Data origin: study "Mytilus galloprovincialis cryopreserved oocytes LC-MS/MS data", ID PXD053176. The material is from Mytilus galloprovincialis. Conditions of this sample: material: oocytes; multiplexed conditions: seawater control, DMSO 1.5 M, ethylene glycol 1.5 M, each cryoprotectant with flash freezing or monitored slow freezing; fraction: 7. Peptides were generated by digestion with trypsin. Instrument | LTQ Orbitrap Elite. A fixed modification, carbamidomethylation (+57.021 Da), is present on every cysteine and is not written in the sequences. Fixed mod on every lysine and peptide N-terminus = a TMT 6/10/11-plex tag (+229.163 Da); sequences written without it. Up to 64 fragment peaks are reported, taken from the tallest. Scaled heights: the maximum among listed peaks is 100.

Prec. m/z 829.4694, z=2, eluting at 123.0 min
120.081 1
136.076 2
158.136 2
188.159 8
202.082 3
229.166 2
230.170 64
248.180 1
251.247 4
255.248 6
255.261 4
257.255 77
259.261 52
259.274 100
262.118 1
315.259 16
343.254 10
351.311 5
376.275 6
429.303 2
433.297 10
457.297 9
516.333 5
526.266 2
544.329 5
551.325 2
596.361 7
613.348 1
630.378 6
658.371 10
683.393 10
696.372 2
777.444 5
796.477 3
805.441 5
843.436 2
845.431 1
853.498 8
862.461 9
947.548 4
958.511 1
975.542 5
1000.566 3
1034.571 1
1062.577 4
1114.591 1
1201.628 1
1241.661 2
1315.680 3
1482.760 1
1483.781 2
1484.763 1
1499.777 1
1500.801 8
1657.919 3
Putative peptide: INSNFGLSYGK
Posterior probability: 99%
Calculated mass: 1656.9241 Da
Mass error: +0.1 ppm
Bonds covered: 10 of 10
Order not shown by the fragments: none
Interpreted peaks: [(376.275, "y1"), (433.297, "y2"), (596.361, "y3"), (683.393, "y4"), (796.477, "y5"), (853.498, "y6"), (1000.566, "y7"), (1315.680, "y10"), (343.254, "b1"), (457.297, "b2"), (544.329, "b3"), (658.371, "b4"), (805.441, "b5"), (862.461, "b6"), (975.542, "b7"), (1062.577, "b8"), (845.431, "b6-NH3"), (958.511, "b7-NH3"), (315.259, "a1"), (429.303, "a2"), (516.333, "a3"), (630.378, "a4"), (777.444, "a5"), (947.548, "a7"), (120.081, "imm(F)"), (136.076, "imm(Y)"), (230.170, "tag ion")]